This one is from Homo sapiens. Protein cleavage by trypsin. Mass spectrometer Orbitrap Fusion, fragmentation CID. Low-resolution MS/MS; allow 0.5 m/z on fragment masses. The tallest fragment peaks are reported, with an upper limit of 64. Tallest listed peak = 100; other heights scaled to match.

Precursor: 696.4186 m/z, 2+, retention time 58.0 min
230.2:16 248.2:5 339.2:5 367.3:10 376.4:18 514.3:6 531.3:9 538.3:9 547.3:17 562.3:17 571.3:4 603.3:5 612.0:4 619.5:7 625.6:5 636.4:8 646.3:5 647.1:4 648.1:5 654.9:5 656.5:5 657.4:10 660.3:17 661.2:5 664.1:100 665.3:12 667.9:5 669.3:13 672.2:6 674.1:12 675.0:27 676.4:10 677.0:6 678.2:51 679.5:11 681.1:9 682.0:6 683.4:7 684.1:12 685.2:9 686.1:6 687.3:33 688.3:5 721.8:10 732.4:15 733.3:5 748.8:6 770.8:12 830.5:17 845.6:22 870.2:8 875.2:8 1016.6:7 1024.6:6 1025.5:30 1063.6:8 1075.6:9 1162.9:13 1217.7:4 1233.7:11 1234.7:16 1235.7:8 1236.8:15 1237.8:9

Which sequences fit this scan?
(+229.16)-STEIK(+42.01)WK(+229.16) [99%]

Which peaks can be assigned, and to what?
376.4 (y1), 538.3 (y6 2+), 547.3 (b3), 562.3 (y2), 660.3 (b4), 661.2 (b4 isotope), 687.3 (precursor-H2O 2+), 732.4 (y3), 733.3 (y3 isotope), 830.5 (b5), 845.6 (y4), 1016.6 (b6), 1075.6 (y6)